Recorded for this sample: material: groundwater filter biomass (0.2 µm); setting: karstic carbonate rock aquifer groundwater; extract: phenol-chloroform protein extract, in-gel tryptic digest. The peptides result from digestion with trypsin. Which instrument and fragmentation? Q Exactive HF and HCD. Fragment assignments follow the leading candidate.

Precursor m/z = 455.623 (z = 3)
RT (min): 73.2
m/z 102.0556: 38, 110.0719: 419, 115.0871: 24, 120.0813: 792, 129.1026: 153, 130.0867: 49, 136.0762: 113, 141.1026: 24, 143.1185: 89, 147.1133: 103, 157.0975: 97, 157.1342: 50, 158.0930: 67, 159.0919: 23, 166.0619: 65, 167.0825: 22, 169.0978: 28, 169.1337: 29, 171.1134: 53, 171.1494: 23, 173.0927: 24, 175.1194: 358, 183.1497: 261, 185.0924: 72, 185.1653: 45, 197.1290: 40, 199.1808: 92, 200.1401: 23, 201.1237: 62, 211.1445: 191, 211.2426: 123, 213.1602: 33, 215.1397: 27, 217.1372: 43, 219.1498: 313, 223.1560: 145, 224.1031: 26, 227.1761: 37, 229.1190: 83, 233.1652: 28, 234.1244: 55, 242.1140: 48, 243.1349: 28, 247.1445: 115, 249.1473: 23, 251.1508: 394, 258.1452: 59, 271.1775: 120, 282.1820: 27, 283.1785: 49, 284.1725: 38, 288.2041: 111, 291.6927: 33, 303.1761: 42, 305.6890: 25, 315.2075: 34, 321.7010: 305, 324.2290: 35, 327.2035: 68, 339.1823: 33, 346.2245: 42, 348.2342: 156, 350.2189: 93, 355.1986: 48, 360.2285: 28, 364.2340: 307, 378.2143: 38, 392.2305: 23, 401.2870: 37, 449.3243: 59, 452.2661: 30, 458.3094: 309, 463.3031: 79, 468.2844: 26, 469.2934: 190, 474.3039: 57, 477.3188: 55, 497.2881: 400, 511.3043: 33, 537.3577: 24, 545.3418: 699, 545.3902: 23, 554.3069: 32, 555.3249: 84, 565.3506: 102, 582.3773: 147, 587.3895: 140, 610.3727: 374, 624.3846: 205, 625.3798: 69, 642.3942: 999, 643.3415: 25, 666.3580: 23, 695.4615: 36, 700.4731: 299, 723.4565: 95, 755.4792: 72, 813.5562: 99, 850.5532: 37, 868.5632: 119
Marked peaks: 110.0719 immonium H, 120.0813 immonium F, 143.1185 int(GI-CO), 157.0975 int(PS-CO), 158.0930 y1-NH3, 167.0825 int(PS-H2O), 171.1134 int(GI), 175.1194 y1, 183.1497 int(IP-CO), 185.0924 int(PS), 185.1653 int(VL-CO), 199.1808 int(LI-CO), 211.1445 int(IP), 213.1602 int(VL), 219.1498 a2, 223.1560 int(LH-CO), 224.1031 int(PSG-H2O), 227.1761 int(LI), 242.1140 int(PSG), 247.1445 b2, 249.1473 b4²⁺, 251.1508 int(LH), 258.1452 int(SGI), 271.1775 y2-NH3, 288.2041 y2, 305.6890 b5²⁺, 321.7010 y6²⁺, 324.2290 int(LIP), 350.2189 int(VLH), 355.1986 int(IPSG), 360.2285 b3, 364.2340 int(LHL), 401.2870 y3, 458.3094 y4, 463.3031 int(VLHL), 468.2844 int(PSGIL), 469.2934 a4, 477.3188 int(LHLI), 497.2881 b4, 545.3418 y5, 582.3773 a5, 610.3727 b5, 624.3846 y6-H2O, 642.3942 y6, 695.4615 a6, 723.4565 b6, 755.4792 y7, 850.5532 y8-H2O, 868.5632 y8
Top hit: FVLHLIPSGILR - 90%
Mods: none | Elemental formula: C66H109N17O14 | Explained intensity: 75% | Residues whose order the peaks leave open: F1-V2